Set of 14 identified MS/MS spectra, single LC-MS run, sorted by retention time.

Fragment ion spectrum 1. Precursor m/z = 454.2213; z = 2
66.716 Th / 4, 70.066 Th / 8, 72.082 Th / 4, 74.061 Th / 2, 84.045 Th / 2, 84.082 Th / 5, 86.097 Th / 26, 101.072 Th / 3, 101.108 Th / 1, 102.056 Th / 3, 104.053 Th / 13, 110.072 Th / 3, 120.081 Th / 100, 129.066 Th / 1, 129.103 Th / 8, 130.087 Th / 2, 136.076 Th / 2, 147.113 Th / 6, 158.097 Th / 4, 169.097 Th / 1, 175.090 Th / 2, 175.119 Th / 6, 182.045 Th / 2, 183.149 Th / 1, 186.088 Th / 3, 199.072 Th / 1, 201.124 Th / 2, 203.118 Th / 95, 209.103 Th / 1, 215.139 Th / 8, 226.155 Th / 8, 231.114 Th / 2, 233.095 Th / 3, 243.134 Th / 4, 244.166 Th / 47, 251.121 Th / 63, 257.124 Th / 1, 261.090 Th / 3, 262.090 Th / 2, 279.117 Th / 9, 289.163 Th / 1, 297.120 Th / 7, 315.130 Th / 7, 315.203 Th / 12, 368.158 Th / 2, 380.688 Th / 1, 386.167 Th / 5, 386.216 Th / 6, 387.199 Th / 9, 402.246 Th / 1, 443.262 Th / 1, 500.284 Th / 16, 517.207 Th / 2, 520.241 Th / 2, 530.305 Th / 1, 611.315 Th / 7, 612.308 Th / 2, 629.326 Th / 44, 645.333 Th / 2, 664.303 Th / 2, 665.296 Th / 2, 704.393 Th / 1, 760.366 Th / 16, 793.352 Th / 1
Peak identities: {"147.11": "y1 +K", "244.17": "y2 +P", "315.20": "y3 +A", "443.26": "y4 +Q", "500.28": "y5 +G", "629.33": "y6 +E", "760.37": "y7 +M", "380.69": "y7++", "279.12": "b2 +FM", "129.10": "y1-H2O", "130.09": "y1-NH3", "226.16": "y2-H2O", "611.32": "y6-H2O", "251.12": "a2", "169.10": "int(AP)", "186.09": "int(GQ)", "233.10": "int(ME-CO)", "257.12": "int(GQA)", "261.09": "int(ME)", "297.12": "int(EGQ-H2O)", "315.13": "int(EGQ)", "386.17": "int(EGQA)", "70.07": "immonium P", "84.05": "immonium E-H2O", "84.08": "immonium K-NH3", "101.07": "immonium Q", "101.11": "immonium K", "102.06": "immonium E", "104.05": "immonium M", "120.08": "immonium F"}
Best candidate: FMEGQAPK
Probability: 99%
Mods: none | Elemental formula: C40H62N10O12S | Precursor neutral mass: 906.428 Da | Order not shown by the fragments: none

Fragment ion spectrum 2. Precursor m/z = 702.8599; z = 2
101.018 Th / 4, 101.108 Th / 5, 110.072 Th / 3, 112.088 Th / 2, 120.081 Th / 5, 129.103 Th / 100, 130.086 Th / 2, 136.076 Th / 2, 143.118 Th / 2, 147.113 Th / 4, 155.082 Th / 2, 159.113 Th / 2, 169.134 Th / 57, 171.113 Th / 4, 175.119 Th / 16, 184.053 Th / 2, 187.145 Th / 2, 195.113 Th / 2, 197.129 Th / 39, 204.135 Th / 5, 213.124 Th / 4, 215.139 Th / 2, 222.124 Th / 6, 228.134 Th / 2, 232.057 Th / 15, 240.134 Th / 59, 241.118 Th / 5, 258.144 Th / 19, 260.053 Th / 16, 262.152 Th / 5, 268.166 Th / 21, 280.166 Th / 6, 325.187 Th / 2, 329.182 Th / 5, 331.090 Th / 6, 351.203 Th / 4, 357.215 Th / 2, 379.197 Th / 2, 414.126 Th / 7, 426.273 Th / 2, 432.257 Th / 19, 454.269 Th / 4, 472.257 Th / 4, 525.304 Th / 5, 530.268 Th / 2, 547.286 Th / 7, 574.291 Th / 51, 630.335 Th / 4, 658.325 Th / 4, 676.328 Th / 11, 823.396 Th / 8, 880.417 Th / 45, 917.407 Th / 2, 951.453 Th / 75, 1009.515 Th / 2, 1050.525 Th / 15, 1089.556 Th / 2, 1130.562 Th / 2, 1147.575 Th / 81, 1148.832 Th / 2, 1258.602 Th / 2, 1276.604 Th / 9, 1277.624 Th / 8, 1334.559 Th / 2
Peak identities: {"175.12": "y1 +R", "262.15": "y2 +S", "432.26": "y4 +AV", "547.29": "y5 +D", "676.33": "y6 +E", "823.40": "y7 +F", "880.42": "y8 +G", "951.45": "y9 +A", "1050.53": "y10 +V", "1147.58": "y11 +P", "574.29": "y11++", "258.14": "b2 +KE", "454.27": "b4 +PV", "525.30": "b5 +A", "1258.60": "y12-H2O", "240.13": "b2-H2O", "241.12": "b2-NH3", "101.11": "a1", "426.27": "a4", "143.12": "int(VA-CO)", "169.13": "int(PV-CO)", "171.11": "int(VA)", "197.13": "int(PV)", "228.13": "int(VAG)", "268.17": "int(PVA)", "325.19": "int(PVAG)", "472.26": "int(PVAGF)", "112.09": "immonium R-NH3", "120.08": "immonium F"}
Best candidate: KEPVAGFEDAVSR
Probability: 99%
Mods: none | Elemental formula: C61H97N17O21 | Precursor neutral mass: 1403.705 Da | Order not shown by the fragments: K1-E2, A10-V11

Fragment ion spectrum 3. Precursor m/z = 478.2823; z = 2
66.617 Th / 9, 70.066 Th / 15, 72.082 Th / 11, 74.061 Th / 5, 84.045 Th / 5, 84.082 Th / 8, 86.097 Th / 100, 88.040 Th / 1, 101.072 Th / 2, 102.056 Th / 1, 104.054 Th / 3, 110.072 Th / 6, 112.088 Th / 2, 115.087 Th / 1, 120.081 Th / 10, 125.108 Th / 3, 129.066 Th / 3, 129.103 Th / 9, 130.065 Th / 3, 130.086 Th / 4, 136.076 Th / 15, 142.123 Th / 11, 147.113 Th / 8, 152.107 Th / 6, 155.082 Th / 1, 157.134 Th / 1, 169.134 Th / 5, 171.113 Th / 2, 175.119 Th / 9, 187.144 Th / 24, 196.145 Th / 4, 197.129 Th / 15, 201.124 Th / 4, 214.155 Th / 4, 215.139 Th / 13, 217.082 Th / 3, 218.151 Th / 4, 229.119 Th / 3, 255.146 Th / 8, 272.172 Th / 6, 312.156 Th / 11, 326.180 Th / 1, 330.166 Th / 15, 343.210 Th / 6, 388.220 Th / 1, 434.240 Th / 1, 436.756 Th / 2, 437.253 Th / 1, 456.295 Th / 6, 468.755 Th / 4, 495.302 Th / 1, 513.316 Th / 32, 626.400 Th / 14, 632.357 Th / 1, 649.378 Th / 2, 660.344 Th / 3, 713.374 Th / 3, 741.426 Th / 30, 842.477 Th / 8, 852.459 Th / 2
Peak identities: {"175.12": "y1 +R", "272.17": "y2 +P", "343.21": "y3 +A", "456.30": "y4 +L", "513.32": "y5 +G", "626.40": "y6 +L", "741.43": "y7 +D", "842.48": "y8 +T", "215.14": "b2 +LT", "330.17": "b3 +D", "255.15": "y2-NH3", "326.18": "y3-NH3", "197.13": "b2-H2O", "312.16": "b3-H2O", "187.14": "a2", "171.11": "int(LG)", "201.12": "int(DL-CO)", "217.08": "int(TD)", "229.12": "int(DL)", "70.07": "immonium P", "74.06": "immonium T", "86.10": "immonium L/I", "88.04": "immonium D", "112.09": "immonium R-NH3"}
Best candidate: LTDLGLAPR
Probability: 99%
Mods: none | Elemental formula: C42H74N12O13 | Precursor neutral mass: 954.550 Da | Order not shown by the fragments: none

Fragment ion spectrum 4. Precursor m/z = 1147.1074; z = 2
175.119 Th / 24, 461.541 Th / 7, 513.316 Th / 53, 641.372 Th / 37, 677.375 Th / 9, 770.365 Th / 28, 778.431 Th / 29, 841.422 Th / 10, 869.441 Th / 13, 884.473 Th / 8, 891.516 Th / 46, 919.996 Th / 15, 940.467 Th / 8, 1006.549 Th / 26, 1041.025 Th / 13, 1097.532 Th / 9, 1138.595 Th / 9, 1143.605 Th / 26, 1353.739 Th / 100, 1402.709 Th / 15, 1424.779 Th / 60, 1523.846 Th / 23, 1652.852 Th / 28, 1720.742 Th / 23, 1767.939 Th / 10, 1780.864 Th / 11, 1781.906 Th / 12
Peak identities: {"175.12": "y1 +R", "513.32": "y5", "641.37": "y7 +GA", "778.43": "y8 +H", "891.52": "y9 +L", "1006.55": "y10 +D", "1143.61": "y11 +H", "1353.74": "y13 +PI", "677.38": "y13++", "1424.78": "y14 +A", "1523.85": "y15 +V", "1041.03": "y22++", "770.37": "b9", "869.44": "b10 +V", "940.47": "b11 +A", "1402.71": "b15", "1652.85": "b17 +LH", "1138.60": "p-NH3++"}
Best candidate: VLGGEAGGEVAPIHDLHGAPAGLR
Probability: 90%
Mods: none | Elemental formula: C100H161N31O31 | Precursor neutral mass: 2292.200 Da | Order not shown by the fragments: V1-L2, G3-E9, P12-I13, G18-A19, P20-L23

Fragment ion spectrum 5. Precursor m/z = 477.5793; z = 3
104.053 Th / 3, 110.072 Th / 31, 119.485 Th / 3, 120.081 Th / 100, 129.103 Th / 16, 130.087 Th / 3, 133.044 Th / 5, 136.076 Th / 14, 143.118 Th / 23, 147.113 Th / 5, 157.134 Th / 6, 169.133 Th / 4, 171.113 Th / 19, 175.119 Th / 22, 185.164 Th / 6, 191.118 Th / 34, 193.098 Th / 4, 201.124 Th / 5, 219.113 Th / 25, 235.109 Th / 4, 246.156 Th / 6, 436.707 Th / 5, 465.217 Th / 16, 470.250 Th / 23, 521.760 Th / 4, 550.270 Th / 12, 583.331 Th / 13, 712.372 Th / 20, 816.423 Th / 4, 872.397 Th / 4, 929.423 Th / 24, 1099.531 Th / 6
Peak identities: {"175.12": "y1 +R", "246.16": "y2 +A", "470.25": "y4 +SH", "583.33": "y5 +I", "712.37": "y6 +E", "872.40": "y7 +C(cam)", "436.71": "y7++", "929.42": "y8 +G", "465.22": "y8++", "521.76": "y9++ +L", "1099.53": "y10 +G", "550.27": "y10++", "219.11": "b2 +FA", "191.12": "a2", "143.12": "int(IG-CO)", "171.11": "int(IG)", "201.12": "int(IS)", "110.07": "immonium H", "120.08": "immonium F", "133.04": "immonium C(cam)"}
Best candidate: FAIGLGC(cam)EISHAR
Probability: 99%
Mods: carbamidomethylation on C7 | Elemental formula: C62H99N19O18S | Precursor neutral mass: 1429.716 Da | Order not shown by the fragments: F1-A2, S10-H11

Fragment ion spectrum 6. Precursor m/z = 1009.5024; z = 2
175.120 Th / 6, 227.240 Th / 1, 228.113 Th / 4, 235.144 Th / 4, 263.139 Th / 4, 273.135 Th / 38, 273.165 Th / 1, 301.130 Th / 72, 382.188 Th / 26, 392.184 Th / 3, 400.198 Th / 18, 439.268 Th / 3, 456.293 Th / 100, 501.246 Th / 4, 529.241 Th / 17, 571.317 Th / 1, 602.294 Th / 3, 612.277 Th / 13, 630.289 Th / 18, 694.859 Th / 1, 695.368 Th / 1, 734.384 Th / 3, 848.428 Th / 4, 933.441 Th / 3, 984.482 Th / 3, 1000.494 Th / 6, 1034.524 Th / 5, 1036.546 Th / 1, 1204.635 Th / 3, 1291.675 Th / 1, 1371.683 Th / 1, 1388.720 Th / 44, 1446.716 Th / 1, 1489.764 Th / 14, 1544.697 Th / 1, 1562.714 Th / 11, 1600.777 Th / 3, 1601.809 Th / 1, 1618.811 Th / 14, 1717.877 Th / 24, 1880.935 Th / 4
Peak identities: {"175.12": "y1 +R", "456.29": "y4 +PAL", "571.32": "y5 +D", "734.38": "y6 +Y", "848.43": "y7 +N", "1034.52": "y9 +SV", "1204.64": "y11 +GL", "1291.68": "y12 +S", "1388.72": "y13 +P", "694.86": "y13++", "1489.76": "y14 +T", "1618.81": "y15 +E", "1717.88": "y16 +V", "1880.94": "y17 +Y", "301.13": "b2 +HY", "400.20": "b3 +V", "529.24": "b4 +E", "630.29": "b5 +T", "984.48": "b9", "1562.71": "b14", "439.27": "y4-NH3", "1371.68": "y13-NH3", "382.19": "b3-H2O", "612.28": "b5-H2O", "1544.70": "b14-H2O", "273.14": "a2", "501.25": "a4", "602.29": "a5", "1000.49": "p-H2O++", "235.14": "int(YV-CO)", "263.14": "int(YV)", "392.18": "int(YVE)"}
Best candidate: HYVETPSGLSVNYDPALR
Probability: 99%
Mods: none | Elemental formula: C90H136N24O29 | Precursor neutral mass: 2016.990 Da | Order not shown by the fragments: G8-L9, S10-V11, P15-L17

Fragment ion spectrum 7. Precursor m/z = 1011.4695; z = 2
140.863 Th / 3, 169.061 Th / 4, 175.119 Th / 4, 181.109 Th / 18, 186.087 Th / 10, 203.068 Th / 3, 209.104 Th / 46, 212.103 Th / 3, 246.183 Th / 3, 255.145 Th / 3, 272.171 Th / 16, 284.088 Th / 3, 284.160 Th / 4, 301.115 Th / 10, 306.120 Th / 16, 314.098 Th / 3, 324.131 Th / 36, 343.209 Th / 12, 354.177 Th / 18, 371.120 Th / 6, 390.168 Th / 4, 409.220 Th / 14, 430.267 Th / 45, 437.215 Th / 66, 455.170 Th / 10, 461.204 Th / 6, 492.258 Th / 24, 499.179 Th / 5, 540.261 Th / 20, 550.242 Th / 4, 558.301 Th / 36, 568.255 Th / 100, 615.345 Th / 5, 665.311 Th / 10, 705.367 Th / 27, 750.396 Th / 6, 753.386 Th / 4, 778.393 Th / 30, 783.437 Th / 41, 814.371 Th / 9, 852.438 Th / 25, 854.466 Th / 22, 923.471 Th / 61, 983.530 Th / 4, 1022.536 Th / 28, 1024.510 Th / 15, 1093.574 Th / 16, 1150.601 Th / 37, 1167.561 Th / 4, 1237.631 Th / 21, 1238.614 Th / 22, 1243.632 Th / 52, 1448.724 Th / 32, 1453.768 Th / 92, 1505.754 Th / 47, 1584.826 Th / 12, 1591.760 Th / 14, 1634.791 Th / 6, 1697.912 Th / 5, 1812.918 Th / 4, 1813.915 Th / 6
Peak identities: {"175.12": "y1 +R", "272.17": "y2 +P", "343.21": "y3 +A", "558.30": "y6 +GGT", "705.37": "y7 +F", "852.44": "y8 +F", "923.47": "y9 +A", "1022.54": "y10 +V", "1093.57": "y11 +A", "1150.60": "y12 +G", "1237.63": "y13 +S", "1448.72": "y15 +PN", "1505.75": "y16 +G", "753.39": "y16++", "1634.79": "y17 +E", "186.09": "b2 +GQ", "301.12": "b3 +D", "255.15": "y2-NH3", "169.06": "b2-NH3", "284.09": "b3-NH3", "371.12": "b4-NH3", "499.18": "b5-H2O"}
Best candidate: GQDSEGPNSGAVAFFGGTAPR
Probability: 99%
Mods: none | Elemental formula: C86H128N26O31 | Precursor neutral mass: 2020.924 Da | Order not shown by the fragments: G1-Q2, P7-N8, G16-T18

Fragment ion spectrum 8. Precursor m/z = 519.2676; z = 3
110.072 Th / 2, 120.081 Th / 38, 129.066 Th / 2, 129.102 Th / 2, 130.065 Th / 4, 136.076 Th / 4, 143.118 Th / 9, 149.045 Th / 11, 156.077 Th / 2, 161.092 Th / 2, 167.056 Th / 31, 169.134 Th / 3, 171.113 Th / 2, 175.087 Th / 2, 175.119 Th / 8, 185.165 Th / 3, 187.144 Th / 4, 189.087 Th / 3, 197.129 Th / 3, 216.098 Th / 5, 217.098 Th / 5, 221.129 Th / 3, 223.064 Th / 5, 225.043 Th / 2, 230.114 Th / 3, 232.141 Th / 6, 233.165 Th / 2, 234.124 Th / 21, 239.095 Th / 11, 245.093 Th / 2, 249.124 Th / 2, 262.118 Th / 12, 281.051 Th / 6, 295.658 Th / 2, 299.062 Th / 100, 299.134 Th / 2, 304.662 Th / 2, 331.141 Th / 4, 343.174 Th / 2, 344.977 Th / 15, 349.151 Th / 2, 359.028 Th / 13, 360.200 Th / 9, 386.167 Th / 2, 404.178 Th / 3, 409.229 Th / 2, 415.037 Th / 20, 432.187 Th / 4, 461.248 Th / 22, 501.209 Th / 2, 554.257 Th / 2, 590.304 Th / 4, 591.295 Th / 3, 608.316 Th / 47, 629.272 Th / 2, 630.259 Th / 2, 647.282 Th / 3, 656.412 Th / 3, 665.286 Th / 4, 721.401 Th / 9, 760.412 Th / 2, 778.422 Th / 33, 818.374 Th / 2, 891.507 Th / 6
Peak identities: {"175.12": "y1 +R", "232.14": "y2 +G", "360.20": "y3 +Q", "461.25": "y4 +T", "608.32": "y5 +F", "304.66": "y5++", "721.40": "y6 +I", "778.42": "y7 +G", "891.51": "y8 +I", "262.12": "b2 +NF", "349.15": "b3 +S", "665.29": "b6 +TSQ", "343.17": "y3-NH3", "590.30": "y5-H2O", "591.30": "y5-NH3", "295.66": "y5-H2O++", "760.41": "y7-H2O", "245.09": "b2-NH3", "331.14": "b3-H2O", "432.19": "b4-H2O", "647.28": "b6-H2O", "818.37": "b8-NH3", "234.12": "a2", "143.12": "int(IG-CO)", "161.09": "int(ST-CO)", "171.11": "int(IG)", "189.09": "int(ST)", "216.10": "int(SQ)", "221.13": "int(FT-CO)", "230.11": "int(TQ)", "249.12": "int(FT)", "404.18": "int(STSQ)", "120.08": "immonium F"}
Best candidate: NFSTSQIGIFTQGR
Probability: 99%
Mods: none | Elemental formula: C68H106N20O22 | Precursor neutral mass: 1554.781 Da | Order not shown by the fragments: N1-F2, T4-Q6

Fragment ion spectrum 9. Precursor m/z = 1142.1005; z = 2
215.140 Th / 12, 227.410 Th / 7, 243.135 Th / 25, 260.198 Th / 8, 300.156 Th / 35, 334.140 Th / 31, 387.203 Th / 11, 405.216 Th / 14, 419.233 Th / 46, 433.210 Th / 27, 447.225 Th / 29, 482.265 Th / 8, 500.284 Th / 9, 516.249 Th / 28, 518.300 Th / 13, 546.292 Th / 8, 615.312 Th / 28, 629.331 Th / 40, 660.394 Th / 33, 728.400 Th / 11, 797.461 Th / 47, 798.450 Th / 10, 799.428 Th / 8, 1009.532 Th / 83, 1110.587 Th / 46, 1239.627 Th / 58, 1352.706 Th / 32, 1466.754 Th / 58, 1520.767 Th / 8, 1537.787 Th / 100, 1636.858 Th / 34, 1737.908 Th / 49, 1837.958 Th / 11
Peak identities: {"260.20": "y2 +LK", "660.39": "y6", "797.46": "y7 +H", "1009.53": "y9 +PD", "1110.59": "y10 +T", "1239.63": "y11 +E", "1352.71": "y12 +I", "1466.75": "y13 +N", "1537.79": "y14 +A", "1636.86": "y15 +V", "1737.91": "y16 +T", "243.14": "b2 +IE", "300.16": "b3 +G", "447.23": "b4 +F", "546.29": "b5 +V", "1520.77": "y14-NH3", "629.33": "b6-H2O", "728.40": "b7-H2O", "215.14": "a2", "419.23": "a4", "518.30": "a5", "334.14": "int(EGF)", "405.22": "int(GFVT)", "433.21": "int(EGFV)"}
Best candidate: IEGFVTVANIETPDHGETILK
Probability: 99%
Mods: none | Elemental formula: C102H163N25O34 | Precursor neutral mass: 2282.186 Da | Order not shown by the fragments: I1-E2, P13-D14, G16-I19, L20-K21

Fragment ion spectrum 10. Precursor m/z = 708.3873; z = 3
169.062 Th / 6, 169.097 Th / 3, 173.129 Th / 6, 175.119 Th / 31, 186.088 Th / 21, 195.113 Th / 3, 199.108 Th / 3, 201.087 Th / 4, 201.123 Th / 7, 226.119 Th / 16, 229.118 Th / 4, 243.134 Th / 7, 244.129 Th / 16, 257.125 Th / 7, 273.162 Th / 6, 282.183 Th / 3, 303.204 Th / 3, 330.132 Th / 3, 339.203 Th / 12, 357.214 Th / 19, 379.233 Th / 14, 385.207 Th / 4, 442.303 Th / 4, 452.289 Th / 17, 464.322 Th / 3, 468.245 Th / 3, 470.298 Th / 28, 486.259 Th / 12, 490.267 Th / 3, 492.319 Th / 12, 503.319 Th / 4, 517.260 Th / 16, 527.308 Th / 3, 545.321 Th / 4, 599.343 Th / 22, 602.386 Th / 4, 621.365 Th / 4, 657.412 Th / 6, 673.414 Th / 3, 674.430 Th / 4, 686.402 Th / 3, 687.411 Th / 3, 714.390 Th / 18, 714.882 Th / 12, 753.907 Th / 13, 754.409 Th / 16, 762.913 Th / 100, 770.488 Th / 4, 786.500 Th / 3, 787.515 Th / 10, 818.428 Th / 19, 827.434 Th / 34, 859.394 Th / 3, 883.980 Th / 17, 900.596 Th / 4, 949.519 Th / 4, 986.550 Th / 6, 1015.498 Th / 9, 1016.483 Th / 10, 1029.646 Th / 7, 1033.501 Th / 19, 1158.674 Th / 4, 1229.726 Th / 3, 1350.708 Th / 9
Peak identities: {"175.12": "y1 +R", "545.32": "y4 +VRD", "273.16": "y4++", "1033.50": "y8", "517.26": "y8++", "714.39": "y12++", "762.91": "y13++ +P", "827.43": "y14++ +E", "883.98": "y15++ +I", "229.12": "b2 +LD", "357.21": "b3 +K", "470.30": "b4 +I", "599.34": "b5 +E", "527.31": "y4-H2O", "1015.50": "y8-H2O", "1016.48": "y8-NH3", "753.91": "y13-H2O++", "754.41": "y13-NH3++", "818.43": "y14-H2O++", "339.20": "b3-H2O", "452.29": "b4-H2O", "201.12": "a2", "442.30": "a4", "169.10": "int(PA)", "195.11": "int(PP)", "243.13": "int(IE)", "244.13": "int(DK)", "282.18": "int(PAL)", "379.23": "int(PPAL)", "486.26": "int(DKIE)", "492.32": "int(PPALI)"}
Best candidate: LDKIEPPALIPFEDVRDR
Probability: 90%
Mods: none | Elemental formula: C96H155N25O29 | Precursor neutral mass: 2122.140 Da | Order not shown by the fragments: L1-D2, P7-I10, P11-D14, V15-D17
Another precursor seems to contribute: GQAEEIIAVSIGVK [z=2] - b2 186.09, b3 257.13, y3 303.20, y5 503.32, y6 602.39

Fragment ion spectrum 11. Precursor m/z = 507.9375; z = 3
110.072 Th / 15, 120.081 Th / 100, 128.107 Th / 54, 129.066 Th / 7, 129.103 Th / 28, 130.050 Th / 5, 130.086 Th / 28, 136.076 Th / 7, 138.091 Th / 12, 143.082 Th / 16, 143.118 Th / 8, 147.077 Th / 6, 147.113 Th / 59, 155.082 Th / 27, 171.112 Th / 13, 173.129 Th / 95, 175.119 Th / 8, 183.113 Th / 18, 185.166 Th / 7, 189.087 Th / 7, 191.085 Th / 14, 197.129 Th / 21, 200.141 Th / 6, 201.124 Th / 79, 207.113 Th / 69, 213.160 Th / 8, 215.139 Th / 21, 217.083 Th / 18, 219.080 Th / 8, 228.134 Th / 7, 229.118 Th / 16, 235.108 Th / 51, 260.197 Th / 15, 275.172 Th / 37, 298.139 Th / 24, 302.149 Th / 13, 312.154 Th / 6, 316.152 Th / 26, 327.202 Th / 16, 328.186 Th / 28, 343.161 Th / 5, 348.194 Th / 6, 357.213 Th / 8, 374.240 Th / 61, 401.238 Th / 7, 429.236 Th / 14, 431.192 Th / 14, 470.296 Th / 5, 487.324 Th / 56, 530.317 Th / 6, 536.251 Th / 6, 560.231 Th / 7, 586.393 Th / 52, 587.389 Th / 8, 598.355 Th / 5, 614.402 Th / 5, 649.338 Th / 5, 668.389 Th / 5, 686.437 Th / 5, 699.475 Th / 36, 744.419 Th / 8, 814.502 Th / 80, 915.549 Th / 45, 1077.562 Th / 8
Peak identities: {"147.11": "y1 +K", "275.17": "y3 +GA", "138.09": "y3++", "374.24": "y4 +V", "487.32": "y5 +L", "744.42": "y7 +EQ", "1077.56": "y10 +GFE", "235.11": "b2 +SF", "348.19": "b3 +I", "649.34": "b6 +PGF", "129.10": "y1-H2O", "130.09": "y1-NH3", "200.14": "y2-H2O", "201.12": "y2-NH3", "357.21": "y4-NH3", "470.30": "y5-NH3", "598.36": "y6-NH3", "207.11": "a2", "129.07": "int(GA)", "155.08": "int(PG)", "185.17": "int(LV-CO)", "213.16": "int(LV)", "228.13": "int(VGA)", "302.15": "int(PGF)", "431.19": "int(PGFE)", "560.23": "int(PGFEE)", "120.08": "immonium F"}
Best candidate: SFIPGFEEQLVGAK
Probability: 99%
Mods: none | Elemental formula: C71H108N16O21 | Precursor neutral mass: 1520.791 Da | Order not shown by the fragments: S1-F2, G5-F6, E8-Q9, G12-A13

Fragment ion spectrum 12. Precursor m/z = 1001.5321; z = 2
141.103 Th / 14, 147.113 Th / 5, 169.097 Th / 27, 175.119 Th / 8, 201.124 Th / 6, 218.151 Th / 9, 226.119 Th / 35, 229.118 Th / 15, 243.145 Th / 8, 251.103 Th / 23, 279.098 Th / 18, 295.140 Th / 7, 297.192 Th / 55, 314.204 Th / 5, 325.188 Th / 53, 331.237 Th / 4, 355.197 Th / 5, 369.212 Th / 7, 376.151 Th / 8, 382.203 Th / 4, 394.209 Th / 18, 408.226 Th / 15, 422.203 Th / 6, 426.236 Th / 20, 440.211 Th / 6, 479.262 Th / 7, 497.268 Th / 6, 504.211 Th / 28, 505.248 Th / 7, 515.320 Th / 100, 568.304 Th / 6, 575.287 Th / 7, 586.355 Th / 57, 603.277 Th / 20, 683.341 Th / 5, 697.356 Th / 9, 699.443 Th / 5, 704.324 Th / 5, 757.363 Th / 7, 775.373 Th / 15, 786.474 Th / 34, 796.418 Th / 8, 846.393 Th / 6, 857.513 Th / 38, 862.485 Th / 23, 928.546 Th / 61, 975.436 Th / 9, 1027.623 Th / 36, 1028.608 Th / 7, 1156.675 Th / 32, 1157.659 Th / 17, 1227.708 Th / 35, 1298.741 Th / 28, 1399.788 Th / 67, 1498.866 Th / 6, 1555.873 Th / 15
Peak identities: {"147.11": "y1 +K", "218.15": "y2 +A", "331.24": "y3 +L", "515.32": "y5 +PS", "586.36": "y6 +A", "699.44": "y7 +I", "786.47": "y8 +S", "857.51": "y9 +A", "928.55": "y10 +A", "1027.62": "y11 +V", "1156.68": "y12 +E", "1227.71": "y13 +A", "1298.74": "y14 +A", "1399.79": "y15 +T", "1498.87": "y16 +V", "1555.87": "y17 +G", "862.49": "y19++ +PA", "279.10": "b2 +DY", "376.15": "b3 +P", "504.21": "b5 +AG", "603.28": "b6 +V", "704.32": "b7 +T", "775.37": "b8 +A", "846.39": "b9 +A", "975.44": "b10 +E", "201.12": "y2-NH3", "314.20": "y3-NH3", "757.36": "b8-H2O", "251.10": "a2", "575.29": "a6", "141.10": "int(PA-CO)", "169.10": "int(PA)", "226.12": "int(PAG)", "229.12": "int(EV)", "325.19": "int(PAGV)", "369.21": "int(SIAP)", "426.24": "int(PAGVT)"}
Best candidate: DYPAGVTAAEVAASIAPSLAK
Probability: 99%
Mods: none | Elemental formula: C89H144N22O30 | Precursor neutral mass: 2001.050 Da | Order not shown by the fragments: D1-Y2, P17-S18

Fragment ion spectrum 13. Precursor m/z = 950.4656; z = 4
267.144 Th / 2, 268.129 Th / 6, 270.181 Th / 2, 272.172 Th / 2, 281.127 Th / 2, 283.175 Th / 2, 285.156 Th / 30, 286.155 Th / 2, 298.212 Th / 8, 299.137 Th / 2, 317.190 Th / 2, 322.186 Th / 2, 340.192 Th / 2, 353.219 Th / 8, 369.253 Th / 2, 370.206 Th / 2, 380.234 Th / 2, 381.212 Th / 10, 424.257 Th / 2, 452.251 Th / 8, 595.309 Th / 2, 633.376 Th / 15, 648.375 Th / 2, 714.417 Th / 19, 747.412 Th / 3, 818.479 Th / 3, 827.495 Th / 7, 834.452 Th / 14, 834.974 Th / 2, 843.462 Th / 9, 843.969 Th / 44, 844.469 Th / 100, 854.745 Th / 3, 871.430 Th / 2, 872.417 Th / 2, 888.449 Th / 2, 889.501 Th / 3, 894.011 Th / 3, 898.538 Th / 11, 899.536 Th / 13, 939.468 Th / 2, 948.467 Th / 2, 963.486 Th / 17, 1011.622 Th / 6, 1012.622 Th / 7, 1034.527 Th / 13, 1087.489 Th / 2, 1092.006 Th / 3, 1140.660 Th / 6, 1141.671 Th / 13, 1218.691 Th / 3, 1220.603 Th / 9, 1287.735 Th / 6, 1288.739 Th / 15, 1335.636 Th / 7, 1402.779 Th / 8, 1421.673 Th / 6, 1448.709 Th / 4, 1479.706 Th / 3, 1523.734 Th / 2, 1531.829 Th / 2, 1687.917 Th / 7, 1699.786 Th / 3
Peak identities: {"322.19": "y2 +FR", "633.38": "y5 +PTL", "317.19": "y5++", "747.41": "y6 +N", "834.45": "y7 +S", "963.49": "y8 +E", "1034.53": "y9 +A", "1220.60": "y10 +W", "1335.64": "y11 +D", "1448.71": "y12 +L", "1421.67": "y24++", "285.16": "b3 +QGV", "267.14": "b3-H2O", "268.13": "b3-NH3", "380.23": "b4-H2O", "381.21": "b4-NH3", "452.25": "b5-NH3", "939.47": "b10-H2O", "270.18": "int(GVI)", "281.13": "int(SNP-H2O)", "299.14": "int(SNP)", "370.21": "int(IAAN)"}
Best candidate: QGVIAANTSDPIEQMHSIAHSYLDWAESNPTLFR
Probability: 90%
Mods: none | Elemental formula: C167H252N46O54S | Precursor neutral mass: 3797.833 Da | Order not shown by the fragments: Q1-V3, I4-D10, P11-Y22, P30-L32, F33-R34
Another precursor seems to contribute: ALLAENFEIALPEIVTR [z=2] - b3 298.21, y6 714.42, y7 827.50, b8 888.45, y8 898.54, y9 1011.62, y10 1140.66, y11 1287.74

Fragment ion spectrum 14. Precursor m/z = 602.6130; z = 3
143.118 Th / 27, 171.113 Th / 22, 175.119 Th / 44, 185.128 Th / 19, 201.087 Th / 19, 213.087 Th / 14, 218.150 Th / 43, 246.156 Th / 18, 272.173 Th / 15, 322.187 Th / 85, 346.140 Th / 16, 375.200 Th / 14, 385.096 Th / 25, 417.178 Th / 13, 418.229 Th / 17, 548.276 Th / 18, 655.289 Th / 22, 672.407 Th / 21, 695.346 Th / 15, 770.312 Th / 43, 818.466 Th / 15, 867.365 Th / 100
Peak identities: {"175.12": "y1 +R", "322.19": "y2 +F", "655.29": "y5 +MSD", "770.31": "y6 +D", "867.37": "y7 +P", "695.35": "b6", "185.13": "int(AL)", "213.09": "int(PD)"}
Best candidate: LFDFTALMPDMSDFR
Probability: 90%
Mods: none | Elemental formula: C82H120N18O24S2 | Precursor neutral mass: 1804.817 Da | Order not shown by the fragments: L1-A6, L7-M8, M11-D13

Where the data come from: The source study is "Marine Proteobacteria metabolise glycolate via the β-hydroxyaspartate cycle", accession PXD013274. This sample is of Paracoccus denitrificans PD1222 origin. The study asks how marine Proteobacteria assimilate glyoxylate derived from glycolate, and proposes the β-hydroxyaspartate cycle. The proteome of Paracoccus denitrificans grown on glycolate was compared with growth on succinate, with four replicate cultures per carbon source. Sample details: strain: PD1222; material: cells; time: mid-exponential phase; extract: SDS lysate, tryptic peptides (SP3). The digestion used trypsin. Run on Q Exactive.